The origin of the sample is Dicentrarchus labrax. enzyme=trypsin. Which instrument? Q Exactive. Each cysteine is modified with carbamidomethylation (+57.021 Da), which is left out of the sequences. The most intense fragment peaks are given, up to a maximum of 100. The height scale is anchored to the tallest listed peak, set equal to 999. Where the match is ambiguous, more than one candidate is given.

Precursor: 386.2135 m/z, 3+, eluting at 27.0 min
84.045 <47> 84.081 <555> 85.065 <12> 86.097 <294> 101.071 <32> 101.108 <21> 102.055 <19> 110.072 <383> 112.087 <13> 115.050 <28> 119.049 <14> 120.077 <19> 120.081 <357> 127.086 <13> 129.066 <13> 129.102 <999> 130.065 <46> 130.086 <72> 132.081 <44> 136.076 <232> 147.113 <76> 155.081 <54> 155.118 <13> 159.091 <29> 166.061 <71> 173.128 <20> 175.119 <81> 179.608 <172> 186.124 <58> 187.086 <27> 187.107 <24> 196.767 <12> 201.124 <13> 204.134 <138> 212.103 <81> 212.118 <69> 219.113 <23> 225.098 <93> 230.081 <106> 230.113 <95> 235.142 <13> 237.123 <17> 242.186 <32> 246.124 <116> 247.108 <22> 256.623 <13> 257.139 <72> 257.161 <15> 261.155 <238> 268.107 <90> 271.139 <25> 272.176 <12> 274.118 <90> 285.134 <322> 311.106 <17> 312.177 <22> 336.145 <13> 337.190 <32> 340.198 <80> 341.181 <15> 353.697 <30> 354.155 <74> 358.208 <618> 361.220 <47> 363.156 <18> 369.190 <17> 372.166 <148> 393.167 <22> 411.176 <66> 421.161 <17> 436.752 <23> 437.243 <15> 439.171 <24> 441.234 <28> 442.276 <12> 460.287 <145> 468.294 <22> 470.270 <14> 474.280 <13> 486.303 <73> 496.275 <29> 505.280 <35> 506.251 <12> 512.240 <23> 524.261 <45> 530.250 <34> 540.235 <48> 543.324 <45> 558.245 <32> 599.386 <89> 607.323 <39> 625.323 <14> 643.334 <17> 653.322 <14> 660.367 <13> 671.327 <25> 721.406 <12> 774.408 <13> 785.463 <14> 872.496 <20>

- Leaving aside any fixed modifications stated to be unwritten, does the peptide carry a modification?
  No, none.

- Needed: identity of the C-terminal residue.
  Lysine, symbol K.

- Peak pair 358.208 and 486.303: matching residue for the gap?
  Peak-to-peak difference 128.095; matches lysine (K), residue mass 128.095.

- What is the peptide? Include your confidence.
  FHSWLKPGGK
Conf.: almost certain, 99%

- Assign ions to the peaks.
    147.113 y1
  204.134 y2
  261.155 y3
  358.208 y4
  179.608 y4++
  486.303 y5
  599.386 y6
  785.463 y7
  872.496 y8
  436.752 y8++
  505.280 y9++
  337.190 y9+++
  285.134 b2
  372.166 b3
  558.245 b4
  671.327 b5
  129.102 y1-H2O
  130.086 y1-NH3
  186.124 y2-H2O
  187.107 y2-NH3
  340.198 y4-H2O
  341.181 y4-NH3
  235.142 y5-NH3++
  496.275 y9-H2O++
  354.155 b3-H2O
  540.235 b4-H2O
  653.322 b5-H2O
  257.139 a2
  530.250 a4
  643.334 a5
  115.050 GG internal
  127.086 PG-CO internal
  155.081 PG internal
  212.103 PGG internal
  225.098 HS internal
  242.186 LK internal
  246.124 SW-CO internal
  274.118 SW internal
  393.167 HSW-H2O internal
  411.176 HSW internal
  524.261 HSWL internal
  84.081 immonium K-NH3
  86.097 immonium L/I
  101.108 immonium K
  110.072 immonium H
  120.081 immonium F
  159.091 immonium W